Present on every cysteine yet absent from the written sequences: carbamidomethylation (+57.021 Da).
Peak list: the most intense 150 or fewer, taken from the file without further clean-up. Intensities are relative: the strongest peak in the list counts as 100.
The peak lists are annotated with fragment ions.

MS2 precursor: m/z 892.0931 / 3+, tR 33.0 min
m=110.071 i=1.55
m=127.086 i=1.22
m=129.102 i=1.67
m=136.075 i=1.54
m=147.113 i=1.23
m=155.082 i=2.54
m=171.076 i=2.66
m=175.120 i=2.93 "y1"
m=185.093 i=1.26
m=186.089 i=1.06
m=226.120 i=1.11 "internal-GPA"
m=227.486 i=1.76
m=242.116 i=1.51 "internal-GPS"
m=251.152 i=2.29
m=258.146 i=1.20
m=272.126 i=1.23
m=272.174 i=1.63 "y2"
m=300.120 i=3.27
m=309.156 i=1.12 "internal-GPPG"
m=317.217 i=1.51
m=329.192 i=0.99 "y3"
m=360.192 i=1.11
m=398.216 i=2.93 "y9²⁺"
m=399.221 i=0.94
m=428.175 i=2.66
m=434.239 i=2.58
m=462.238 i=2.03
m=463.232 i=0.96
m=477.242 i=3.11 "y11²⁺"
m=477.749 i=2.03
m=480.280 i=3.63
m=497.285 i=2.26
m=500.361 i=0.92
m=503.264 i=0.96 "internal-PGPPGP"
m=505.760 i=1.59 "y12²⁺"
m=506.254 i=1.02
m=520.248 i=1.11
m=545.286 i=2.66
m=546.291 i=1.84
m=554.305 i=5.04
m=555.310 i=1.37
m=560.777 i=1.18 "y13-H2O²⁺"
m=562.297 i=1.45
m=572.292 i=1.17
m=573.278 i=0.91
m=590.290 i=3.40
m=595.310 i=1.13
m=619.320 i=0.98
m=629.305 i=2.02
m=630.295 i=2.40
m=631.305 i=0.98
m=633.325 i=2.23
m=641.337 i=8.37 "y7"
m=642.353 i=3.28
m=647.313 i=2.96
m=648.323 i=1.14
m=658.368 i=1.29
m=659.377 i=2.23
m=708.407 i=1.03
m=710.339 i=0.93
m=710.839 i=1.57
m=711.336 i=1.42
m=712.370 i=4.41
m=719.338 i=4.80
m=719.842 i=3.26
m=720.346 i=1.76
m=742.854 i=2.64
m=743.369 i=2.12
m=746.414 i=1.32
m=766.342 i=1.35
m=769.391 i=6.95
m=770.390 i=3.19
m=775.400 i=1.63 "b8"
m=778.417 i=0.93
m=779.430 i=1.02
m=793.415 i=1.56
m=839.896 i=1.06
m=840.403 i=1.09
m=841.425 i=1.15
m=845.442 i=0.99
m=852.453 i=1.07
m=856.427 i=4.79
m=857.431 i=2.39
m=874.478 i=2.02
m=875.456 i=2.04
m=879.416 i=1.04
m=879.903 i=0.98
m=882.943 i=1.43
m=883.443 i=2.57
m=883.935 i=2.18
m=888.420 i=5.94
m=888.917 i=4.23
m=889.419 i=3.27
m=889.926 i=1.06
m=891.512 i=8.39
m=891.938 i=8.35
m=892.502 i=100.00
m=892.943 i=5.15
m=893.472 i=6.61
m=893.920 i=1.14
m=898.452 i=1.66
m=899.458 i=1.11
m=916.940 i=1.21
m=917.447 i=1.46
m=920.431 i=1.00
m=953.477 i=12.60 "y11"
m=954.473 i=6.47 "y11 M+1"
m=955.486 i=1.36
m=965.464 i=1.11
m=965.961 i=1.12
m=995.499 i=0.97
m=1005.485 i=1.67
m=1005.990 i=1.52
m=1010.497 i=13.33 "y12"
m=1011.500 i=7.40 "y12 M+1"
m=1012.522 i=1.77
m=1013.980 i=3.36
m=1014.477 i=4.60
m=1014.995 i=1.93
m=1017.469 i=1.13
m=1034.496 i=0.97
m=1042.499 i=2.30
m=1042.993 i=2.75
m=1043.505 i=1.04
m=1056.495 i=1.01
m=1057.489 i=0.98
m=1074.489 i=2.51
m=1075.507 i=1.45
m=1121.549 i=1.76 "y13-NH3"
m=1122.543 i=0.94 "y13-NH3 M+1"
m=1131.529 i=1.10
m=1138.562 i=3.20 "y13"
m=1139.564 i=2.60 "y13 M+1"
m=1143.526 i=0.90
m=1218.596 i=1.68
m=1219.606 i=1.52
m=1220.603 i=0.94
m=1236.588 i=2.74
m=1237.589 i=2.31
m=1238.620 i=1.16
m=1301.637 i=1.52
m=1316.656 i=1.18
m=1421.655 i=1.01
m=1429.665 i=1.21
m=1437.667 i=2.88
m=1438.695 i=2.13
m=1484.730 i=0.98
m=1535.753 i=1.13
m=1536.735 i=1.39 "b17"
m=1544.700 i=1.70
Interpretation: GFTGLQ[+0.9840]GLPGPPGPSGDQGASGPAGPSGPR
Conf.: long shot

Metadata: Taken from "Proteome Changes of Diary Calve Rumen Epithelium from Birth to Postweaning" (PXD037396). Sample source (organism): Bos taurus. Sample conditions: strain: Holstein; material: rumen epithelium. Digested with trypsin. Precursors were fragmented using HCD; instrument: Q Exactive HF.